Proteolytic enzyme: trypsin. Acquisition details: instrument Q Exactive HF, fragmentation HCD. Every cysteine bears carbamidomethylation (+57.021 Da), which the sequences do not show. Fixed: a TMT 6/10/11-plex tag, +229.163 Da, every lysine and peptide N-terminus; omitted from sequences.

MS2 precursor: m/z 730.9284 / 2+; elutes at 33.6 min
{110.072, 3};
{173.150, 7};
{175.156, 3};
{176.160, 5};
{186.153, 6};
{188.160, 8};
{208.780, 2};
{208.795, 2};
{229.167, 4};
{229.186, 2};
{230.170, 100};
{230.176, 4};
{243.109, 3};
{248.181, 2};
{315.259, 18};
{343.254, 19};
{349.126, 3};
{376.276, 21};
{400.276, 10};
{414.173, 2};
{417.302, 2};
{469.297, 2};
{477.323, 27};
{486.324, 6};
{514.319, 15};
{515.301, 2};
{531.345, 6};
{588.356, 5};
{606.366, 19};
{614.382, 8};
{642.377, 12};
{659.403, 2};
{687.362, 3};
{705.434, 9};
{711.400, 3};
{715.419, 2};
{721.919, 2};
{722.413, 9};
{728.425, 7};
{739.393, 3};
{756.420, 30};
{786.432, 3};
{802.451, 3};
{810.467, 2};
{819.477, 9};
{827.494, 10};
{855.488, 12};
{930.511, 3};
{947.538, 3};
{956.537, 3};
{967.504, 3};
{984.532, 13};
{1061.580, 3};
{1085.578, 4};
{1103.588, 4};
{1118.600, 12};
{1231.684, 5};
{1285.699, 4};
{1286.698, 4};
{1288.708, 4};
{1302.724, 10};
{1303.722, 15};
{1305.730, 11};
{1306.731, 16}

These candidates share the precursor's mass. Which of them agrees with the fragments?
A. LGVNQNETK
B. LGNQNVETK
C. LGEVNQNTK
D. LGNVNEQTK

B, namely LGNQNVETK. Matched b and y ions by option: 10 for A, 16 for B, 8 for C and 10 for D.

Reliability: firm
Annotation:
intact tag	230.170
int(NQ)	243.109
a1	315.259
b1	343.254
y1	376.276
b2	400.276
int(GNQN)	414.173
y2	477.323
a3	486.324
b3	514.319
y3-H2O	588.356
y3	606.366
a4	614.382
b4	642.377
y4	705.434
parent-H2O++	721.919
parent-NH3++	722.413
a5	728.425
b5-NH3	739.393
b5	756.420
y5-NH3	802.451
y5	819.477
a6	827.494
b6	855.488
y6-NH3	930.511
y6	947.538
a7	956.537
b7-NH3	967.504
b7	984.532
y7	1061.580
b8	1085.578
y8	1118.600